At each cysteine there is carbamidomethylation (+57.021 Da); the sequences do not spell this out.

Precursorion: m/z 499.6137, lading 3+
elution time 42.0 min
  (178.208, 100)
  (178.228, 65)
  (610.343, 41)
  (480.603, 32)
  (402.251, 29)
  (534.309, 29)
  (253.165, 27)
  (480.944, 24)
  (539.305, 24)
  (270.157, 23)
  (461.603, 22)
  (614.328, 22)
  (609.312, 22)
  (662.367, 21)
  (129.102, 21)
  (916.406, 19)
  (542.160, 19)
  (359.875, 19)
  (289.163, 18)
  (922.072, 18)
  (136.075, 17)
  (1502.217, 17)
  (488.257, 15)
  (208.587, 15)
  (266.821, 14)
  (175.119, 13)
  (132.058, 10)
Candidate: IRPFMK[GG]AHLNR (confidence 99%)
Formula: C66H109N23O15S
Intensity explained: 28%
Backbone bonds with an ion: 6 of 10
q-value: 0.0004
Protein's organism: Homo sapiens
Observed mass: 1495.819 Da
Peak annotations:
  (178.208, 100) <none>
  (178.228, 65) <none>
  (610.343, 41) <y(5)+>
  (480.603, 32) <none>
  (402.251, 29) <y(3)+>
  (534.309, 29) <none>
  (253.165, 27) <b(2)-NH3+>
  (480.944, 24) <none>
  (539.305, 24) <y(4)+>
  (270.157, 23) <y(4)++>
  (461.603, 22) <none>
  (614.328, 22) <y(9)++>
  (609.312, 22) <none>
  (662.367, 21) <none>
  (129.102, 21) <none>
  (916.406, 19) <none>
  (542.160, 19) <none>
  (359.875, 19) <none>
  (289.163, 18) <y(2)+>
  (922.072, 18) <none>
  (136.075, 17) <none>
  (1502.217, 17) <none>
  (488.257, 15) <none>
  (208.587, 15) <none>
  (266.821, 14) <none>
  (175.119, 13) <y(1)+>
  (132.058, 10) <none>

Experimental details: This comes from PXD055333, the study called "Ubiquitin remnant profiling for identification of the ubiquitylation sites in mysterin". Species of origin: Homo sapiens. Sample details: strain: HEK293T; material: cells; genotype: mysterin RING finger and RZ finger mutant (H4014N/H4509A) overexpression; extract: K-ε-GG ubiquitin remnant peptide enrichment. Proteins were cut into peptides with trypsin. Run on Orbitrap Fusion Lumos, fragmented with HCD.